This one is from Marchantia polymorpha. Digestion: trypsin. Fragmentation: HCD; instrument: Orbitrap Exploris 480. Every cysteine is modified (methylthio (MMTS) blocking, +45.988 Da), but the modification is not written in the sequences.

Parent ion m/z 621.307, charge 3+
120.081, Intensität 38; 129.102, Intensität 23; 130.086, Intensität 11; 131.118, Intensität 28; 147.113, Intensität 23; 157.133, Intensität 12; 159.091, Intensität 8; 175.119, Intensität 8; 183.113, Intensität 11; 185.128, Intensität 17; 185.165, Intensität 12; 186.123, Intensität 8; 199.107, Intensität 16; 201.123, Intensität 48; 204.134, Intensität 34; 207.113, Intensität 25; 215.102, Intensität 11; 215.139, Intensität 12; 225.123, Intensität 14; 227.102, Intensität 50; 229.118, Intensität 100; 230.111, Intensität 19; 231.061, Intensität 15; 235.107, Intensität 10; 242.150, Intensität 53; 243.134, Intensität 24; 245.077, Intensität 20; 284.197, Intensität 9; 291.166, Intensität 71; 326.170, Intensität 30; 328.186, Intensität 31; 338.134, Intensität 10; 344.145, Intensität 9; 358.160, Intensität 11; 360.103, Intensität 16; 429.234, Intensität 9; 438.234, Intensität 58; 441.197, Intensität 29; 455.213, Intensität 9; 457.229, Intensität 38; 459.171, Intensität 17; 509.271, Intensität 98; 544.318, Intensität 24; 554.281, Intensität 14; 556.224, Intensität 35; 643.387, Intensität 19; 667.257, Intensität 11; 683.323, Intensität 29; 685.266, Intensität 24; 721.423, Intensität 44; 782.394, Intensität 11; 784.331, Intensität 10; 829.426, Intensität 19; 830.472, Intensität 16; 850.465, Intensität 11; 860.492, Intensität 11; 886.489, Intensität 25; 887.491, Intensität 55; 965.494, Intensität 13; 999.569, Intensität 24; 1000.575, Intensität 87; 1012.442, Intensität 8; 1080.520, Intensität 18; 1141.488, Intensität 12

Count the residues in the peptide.
It contains 17 residues.

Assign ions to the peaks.
mz,ion
147.113,y1 +K
204.134,y2 +G
291.166,y3 +S
438.234,y4 +F
509.271,y5 +A
721.423,y7 +VI
850.465,y8 +E
965.494,y9 +D
1080.520,y10 +D
229.118,b2 +VE
328.186,b3 +V
457.229,b4 +E
554.281,b5 +P
683.323,b6 +E
782.394,b7 +V
1012.442,b9 +DD
1141.488,b10 +E
129.102,y1-H2O
130.086,y1-NH3
186.123,y2-H2O
201.123,a2
429.234,a4
157.133,IA-CO internal
185.128,IA internal
199.107,EP-CO internal
207.113,FS-CO internal
215.102,VD internal
227.102,EP internal
231.061,DD internal
235.107,FS internal
245.077,DE internal
284.197,VIA internal
326.170,VEP internal
344.145,EVD internal
358.160,EVE internal
360.103,DDE internal
441.197,PEVD internal
455.213,EVEP internal
459.171,EVDD internal
556.224,PEVDD internal
685.266,PEVDDE internal
120.081,imm F

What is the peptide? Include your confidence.
VEVEPEVDDEVIAFSGK, near certain, 99%

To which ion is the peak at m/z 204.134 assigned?
The m/z 204.134 peak is y2, meaning the last 2 residues (GK), charge 1+.